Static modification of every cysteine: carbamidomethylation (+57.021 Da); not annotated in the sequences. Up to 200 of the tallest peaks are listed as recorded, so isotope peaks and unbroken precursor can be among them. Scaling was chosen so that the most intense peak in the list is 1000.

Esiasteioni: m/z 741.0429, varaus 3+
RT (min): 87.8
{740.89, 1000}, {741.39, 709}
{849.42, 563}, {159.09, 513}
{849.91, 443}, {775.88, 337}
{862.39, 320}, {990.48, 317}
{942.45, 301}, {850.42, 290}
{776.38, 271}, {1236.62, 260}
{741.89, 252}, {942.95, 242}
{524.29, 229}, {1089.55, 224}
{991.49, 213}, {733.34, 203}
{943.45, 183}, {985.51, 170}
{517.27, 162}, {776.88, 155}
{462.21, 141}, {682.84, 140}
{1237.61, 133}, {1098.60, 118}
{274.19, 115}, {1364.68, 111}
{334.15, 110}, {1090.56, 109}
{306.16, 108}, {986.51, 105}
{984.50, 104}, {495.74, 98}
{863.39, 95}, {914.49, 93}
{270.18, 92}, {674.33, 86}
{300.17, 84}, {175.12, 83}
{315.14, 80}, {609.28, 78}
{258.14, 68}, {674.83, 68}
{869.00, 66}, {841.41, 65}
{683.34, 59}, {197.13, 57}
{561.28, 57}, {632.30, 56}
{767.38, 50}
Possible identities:
1. [-17.0265]-QIIWFWQFVKETDNEVR (0.99)
Molecular formula: C106H149N25O28 | Calculated monoisotopic mass: 2220.1004 Da | Share of listed intensity explained: 72% | Bond coverage: 13 of 16 | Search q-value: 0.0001 | Protein match: NEDD4-like E3 ubiquitin-protein ligase WWP1 (Wwp1, Q8BZZ3) | Position in protein: 823-839 | Precursor neutral mass: 2220.107 Da
Fragment assignments:
849.42 y13^2
159.09 imm. W
849.91 y13^2 M+1
775.88 y12^2
862.39 y7
990.48 y8
942.45 y14^2
850.42 y13^2 M+2
776.38 y12^2 M+1
1236.62 y10
942.95 y14^2 M+1
524.29 b4
1089.55 y9
991.49 y8 M+1
733.34 y6
943.45 y14^2 M+2
517.27 y4
776.88 y12^2 M+2
462.21 internal FWQ
682.84 y11^2
1237.61 y10 M+1
274.19 y2
1364.68 y11
334.15 internal WF
1090.56 y9 M+1
306.16 internal WF-CO
495.74 y8^2
863.39 y7 M+1
674.33 y11-NH3^2
300.17 internal IW
175.12 y1
315.14 internal WQ
609.28 internal FWQF
258.14 internal KE
674.83 y11-NH3^2 M+1
683.34 y11^2 M+1
197.13 a2
561.28 internal WQFV
632.30 y5

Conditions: The sample originates from Mus musculus. The sample: material: tibialis anterior muscle (pooled); extract: diGly (K-ε-GG) ubiquitin remnant peptide enrichment. Protein cleavage by trypsin. These are HCD spectra acquired on Orbitrap Fusion Lumos.